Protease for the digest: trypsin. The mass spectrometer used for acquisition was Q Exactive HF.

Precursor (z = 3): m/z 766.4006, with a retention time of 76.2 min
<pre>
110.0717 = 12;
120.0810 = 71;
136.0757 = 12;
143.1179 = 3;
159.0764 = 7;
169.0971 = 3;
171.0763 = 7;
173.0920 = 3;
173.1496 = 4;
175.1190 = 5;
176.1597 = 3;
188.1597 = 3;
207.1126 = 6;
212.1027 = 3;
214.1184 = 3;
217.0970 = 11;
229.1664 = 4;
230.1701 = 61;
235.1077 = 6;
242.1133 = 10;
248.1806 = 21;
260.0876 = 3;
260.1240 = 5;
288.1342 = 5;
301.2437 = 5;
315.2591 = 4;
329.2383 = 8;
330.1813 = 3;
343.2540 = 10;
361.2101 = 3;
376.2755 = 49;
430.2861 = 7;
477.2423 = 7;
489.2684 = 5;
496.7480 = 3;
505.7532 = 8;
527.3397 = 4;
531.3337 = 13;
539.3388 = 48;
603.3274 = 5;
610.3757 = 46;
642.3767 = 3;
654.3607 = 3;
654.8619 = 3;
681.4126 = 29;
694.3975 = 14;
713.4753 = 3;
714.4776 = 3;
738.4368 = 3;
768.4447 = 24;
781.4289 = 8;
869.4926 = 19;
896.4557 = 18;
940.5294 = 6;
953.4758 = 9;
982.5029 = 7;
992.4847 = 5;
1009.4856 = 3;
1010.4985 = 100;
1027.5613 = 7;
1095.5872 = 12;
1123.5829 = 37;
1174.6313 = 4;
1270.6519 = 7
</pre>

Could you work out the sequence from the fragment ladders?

With a charge of 3+, the precursor at m/z 766.4006 amounts to 2296.180 Da as a neutral molecule.

From a start of water plus a proton (19.018), the y ions read from the C-terminal end:
y1 376.2755: +357.2577 = K(+229.16)
y2 539.3388: +163.0633 = Y
y3 610.3757: +71.0369 = A
y4 681.4126: +71.0369 = A
y5 768.4447: +87.0321 = S
y6 869.4926: +101.0479 = T
y7 940.5294: +71.0368 = A
y8 1027.5613: +87.0319 = S
y9 1174.6313: +147.0700 = F
From the last y ion to the whole peptide (MH+): 1122.56 = a stretch that the mass alone does not identify

b ions read from the N-terminal end; the starting point is a proton (1.007):
b1 343.2540: +342.2467 = L/I with the terminal +229.16
b2 430.2861: +87.0321 = S
b3 531.3337: +101.0476 = T
b4 694.3975: +163.0638 = Y
b5 781.4289: +87.0314 = S
b6 896.4557: +115.0268 = D
b7 953.4758: +57.0201 = G
b8 1010.4985: +57.0227 = G
b9 1123.5829: +113.0844 = L/I
b10 1270.6519: +147.0690 = F

It matches (+229.16)-LSTYSDGGIFSATSAAYK(+229.16), which is 2296.199 Da by calculation. The masses do not tell L from I, so that choice is not read from the ladders.

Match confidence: 0.99
Interpreted peaks:
- b8, 1010.4985
- immonium F, 120.0810
- whole tag, 230.1701
- y1, 376.2755
- y2, 539.3388
- y3, 610.3757
- b9, 1123.5829
- y4, 681.4126
- y5, 768.4447
- y6, 869.4926
- b6, 896.4557
- b4, 694.3975
- b3, 531.3337
- a9, 1095.5872
- immonium Y, 136.0757
- FS-H2O internal, 217.0970
- b1, 343.2540
- SAT-H2O internal, 242.1133
- b7, 953.4758
- b5, 781.4289
- SA internal, 159.0764
- y8, 1027.5613
- b2, 430.2861
- b10, 1270.6519
- a8, 982.5029
- FS internal, 235.1077
- FS-CO internal, 207.1126
- y7, 940.5294
- SAT internal, 260.1240
- b8-H2O, 992.4847
- y9, 1174.6313
- a1, 315.2591
- AT internal, 173.0920
- SDG internal, 260.0876